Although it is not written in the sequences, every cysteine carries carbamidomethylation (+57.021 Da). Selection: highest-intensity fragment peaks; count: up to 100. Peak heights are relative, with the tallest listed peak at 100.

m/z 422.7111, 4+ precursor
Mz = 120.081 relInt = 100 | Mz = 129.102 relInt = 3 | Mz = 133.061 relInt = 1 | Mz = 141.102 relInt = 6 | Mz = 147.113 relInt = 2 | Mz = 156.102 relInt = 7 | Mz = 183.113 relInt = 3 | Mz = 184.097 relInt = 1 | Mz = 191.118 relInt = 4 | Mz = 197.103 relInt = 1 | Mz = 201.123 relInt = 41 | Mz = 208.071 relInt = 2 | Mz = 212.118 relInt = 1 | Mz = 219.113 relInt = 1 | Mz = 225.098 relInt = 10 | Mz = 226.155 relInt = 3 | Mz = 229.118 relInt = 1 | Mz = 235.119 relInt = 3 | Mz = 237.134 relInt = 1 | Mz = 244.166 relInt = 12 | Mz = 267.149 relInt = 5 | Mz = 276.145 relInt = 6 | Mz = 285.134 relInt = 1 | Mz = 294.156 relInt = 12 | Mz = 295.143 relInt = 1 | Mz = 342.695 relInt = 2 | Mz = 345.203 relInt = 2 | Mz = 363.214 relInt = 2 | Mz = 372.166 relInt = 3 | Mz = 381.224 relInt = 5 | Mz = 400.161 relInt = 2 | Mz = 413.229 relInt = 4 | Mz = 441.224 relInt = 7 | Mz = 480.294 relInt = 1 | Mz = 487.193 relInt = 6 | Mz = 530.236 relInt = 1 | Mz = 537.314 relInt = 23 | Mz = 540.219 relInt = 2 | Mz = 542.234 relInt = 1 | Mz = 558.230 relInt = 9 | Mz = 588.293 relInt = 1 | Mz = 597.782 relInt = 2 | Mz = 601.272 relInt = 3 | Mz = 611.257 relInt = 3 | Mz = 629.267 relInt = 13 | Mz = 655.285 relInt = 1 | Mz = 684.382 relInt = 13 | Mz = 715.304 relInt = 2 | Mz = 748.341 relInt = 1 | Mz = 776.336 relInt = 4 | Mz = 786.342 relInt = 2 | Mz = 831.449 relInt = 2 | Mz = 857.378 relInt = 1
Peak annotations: y1 147.113, y2 244.166, y3 381.224, y3 2+ 191.118, y4 480.294, y5 537.314, y6 684.382, y6 2+ 342.695, y7 831.449, b2 229.118, b6 715.304, b7 786.342, b8 857.378, y1-H2O 129.102, y2-H2O 226.155, y3-H2O 363.214, a2 201.123, int SH-CO 197.103, int AF 219.113, int SH 225.098, int HP 235.119, int VH 237.134, int FF-CO 267.149, int HF 285.134, int GVH 294.156, int FF 295.143, int SHF 372.166, int HFD 400.161, int FGVH 441.224, int SHFD 487.193, immonium F 120.081
Call: DISHFDAAFFGVHPK
Match confidence: firm
PTMs: none
Molecular formula: C80H110N20O21
Error: -0.1 ppm
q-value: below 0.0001
Measured neutral mass: 1686.815 Da

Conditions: Species of origin: Dicentrarchus labrax. Experimental condition: material: liver; time: 85 days of feeding. The proteins underwent trypsin digestion. Acquisition instrument: Q Exactive.